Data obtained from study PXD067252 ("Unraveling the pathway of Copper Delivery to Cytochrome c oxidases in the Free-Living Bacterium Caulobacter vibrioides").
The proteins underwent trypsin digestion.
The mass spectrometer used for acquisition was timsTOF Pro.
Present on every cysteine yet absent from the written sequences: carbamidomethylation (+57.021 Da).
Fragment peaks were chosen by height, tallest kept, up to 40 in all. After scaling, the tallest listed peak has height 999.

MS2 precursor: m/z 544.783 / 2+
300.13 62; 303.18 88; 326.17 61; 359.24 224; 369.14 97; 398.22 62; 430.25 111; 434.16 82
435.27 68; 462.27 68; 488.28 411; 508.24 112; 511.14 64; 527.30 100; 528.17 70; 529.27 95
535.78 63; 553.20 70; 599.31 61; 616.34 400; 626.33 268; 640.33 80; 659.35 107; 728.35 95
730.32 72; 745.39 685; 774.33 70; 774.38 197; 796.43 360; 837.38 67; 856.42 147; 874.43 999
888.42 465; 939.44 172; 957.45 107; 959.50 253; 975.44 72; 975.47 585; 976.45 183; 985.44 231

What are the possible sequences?
LTEEQEAIR
Match probability: 99%

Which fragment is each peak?
326.17 b3-H2O, 359.24 y3, 488.28 y4, 535.78 precursor-H2O++, 599.31 y5-NH3, 616.34 y5, 728.35 y6-NH3, 730.32 b6, 745.39 y6, 856.42 y7-H2O, 874.43 y7, 957.45 y8-H2O, 975.47 y8

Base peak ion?
For m/z 874.43, the assignment is y7: the last 7 residues (EEQEAIR), charge 1+.

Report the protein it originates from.
Acyl-CoA dehydrogenase (CCNA_02413, A0A0H3CC12), residues 6 to 14.